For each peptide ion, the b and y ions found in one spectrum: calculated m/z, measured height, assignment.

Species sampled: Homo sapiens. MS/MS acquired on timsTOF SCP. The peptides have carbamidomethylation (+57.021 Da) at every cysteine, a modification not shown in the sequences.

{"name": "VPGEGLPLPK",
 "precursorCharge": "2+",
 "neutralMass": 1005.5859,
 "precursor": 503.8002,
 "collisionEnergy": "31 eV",
 "data": [[244.166, 52, "y2"], [254.150, 52, "b3"], [357.250, 58, "y3"], [383.193, 37, "b4"], [440.214, 47, "b5"], [454.302, 54, "y4"], [553.298, 100, "b6"], [567.386, 30, "y5"], [624.408, 61, "y6"], [650.351, 55, "b7"], [753.451, 40, "y7"], [763.435, 53, "b8"], [810.472, 66, "y8"], [907.525, 46, "y9"]]}

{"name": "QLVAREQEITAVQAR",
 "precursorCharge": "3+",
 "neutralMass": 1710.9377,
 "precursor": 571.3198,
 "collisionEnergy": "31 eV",
 "data": [[374.215, 49, "y3"], [473.283, 63, "y4"], [544.320, 64, "y5"], [645.368, 15, "y6"], [686.371, 45, "y12(2+)"], [697.399, 61, "b6"], [735.905, 100, "y13(2+)"], [758.452, 7, "y7"], [825.458, 45, "b7"], [954.500, 42, "b8"]]}

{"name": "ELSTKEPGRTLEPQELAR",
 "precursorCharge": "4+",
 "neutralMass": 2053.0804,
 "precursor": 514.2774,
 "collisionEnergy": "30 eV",
 "data": [[243.134, 22, "b2"], [330.166, 31, "b3"], [357.201, 42, "y6(2+)"], [359.240, 40, "y3"], [488.283, 100, "y4"], [550.291, 37, "b10(2+)"], [559.309, 29, "b5"], [616.341, 45, "y5"], [635.349, 32, "y11(2+)"], [671.354, 40, "b12(2+)"], [683.875, 41, "y12(2+)"], [688.351, 20, "b6"], [713.394, 25, "y6"], [748.397, 22, "y13(2+)"], [812.444, 39, "y14(2+)"], [842.437, 15, "y7"], [862.968, 39, "y15(2+)"], [940.492, 15, "b17(2+)"], [1099.574, 26, "b10"]]}

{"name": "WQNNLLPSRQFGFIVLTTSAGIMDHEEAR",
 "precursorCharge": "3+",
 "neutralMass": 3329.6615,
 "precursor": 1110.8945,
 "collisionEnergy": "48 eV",
 "data": [[315.145, 37, "b2"], [504.241, 40, "y4"], [608.275, 64, "y11(2+)"], [756.327, 41, "y6"], [769.399, 77, "b6"], [887.368, 10, "y7"], [900.981, 52, "b15(2+)"], [957.523, 54, "b16(2+)"], [1057.473, 69, "y9"], [1111.549, 100, "y20(2+)"], [1128.510, 52, "y10"], [1384.712, 7, "b11"]]}

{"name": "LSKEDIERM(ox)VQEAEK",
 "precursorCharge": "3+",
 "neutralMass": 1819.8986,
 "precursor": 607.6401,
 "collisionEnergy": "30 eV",
 "data": [[276.155, 58, "y2"], [476.235, 49, "y4"], [604.294, 62, "y5"], [609.313, 17, "b10(2+)"], [673.343, 87, "b11(2+)"], [746.851, 82, "y12(2+)"], [773.383, 56, "b13(2+)"], [810.898, 75, "y13(2+)"], [815.415, 42, "b7"], [837.904, 100, "b14(2+)"], [971.516, 41, "b8"]]}

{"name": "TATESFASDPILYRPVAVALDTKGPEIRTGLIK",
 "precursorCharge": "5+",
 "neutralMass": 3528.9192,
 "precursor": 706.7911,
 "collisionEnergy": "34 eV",
 "data": [[274.140, 99, "b3"], [400.771, 94, "y7(2+)"], [403.182, 100, "b4"], [490.214, 53, "b5"], [606.377, 57, "y11(2+)"], [656.901, 92, "y12(2+)"], [714.414, 86, "y13(2+)"], [770.956, 90, "y14(2+)"], [1026.631, 95, "y9"]]}

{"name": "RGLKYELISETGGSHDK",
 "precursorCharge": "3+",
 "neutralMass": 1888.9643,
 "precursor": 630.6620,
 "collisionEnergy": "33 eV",
 "data": [[262.140, 77, "y2"], [351.164, 66, "y7(2+)"], [374.211, 71, "b6(2+)"], [399.199, 63, "y3"], [430.753, 91, "b7(2+)"], [455.309, 34, "b4"], [459.202, 43, "y9(2+)"], [486.231, 48, "y4"], [487.295, 100, "b8(2+)"], [530.811, 58, "b9(2+)"], [572.286, 61, "y11(2+)"], [600.274, 71, "y6"], [618.372, 83, "b5"], [645.856, 70, "b11(2+)"], [701.321, 51, "y7"], [746.394, 47, "b14(2+)"], [747.415, 51, "b6"], [814.923, 34, "b15(2+)"], [830.364, 19, "y8"], [860.499, 53, "b7"], [872.437, 54, "b16(2+)"], [917.396, 35, "y9"], [973.583, 35, "b8"], [1030.480, 22, "y10"], [1143.564, 14, "y11"]]}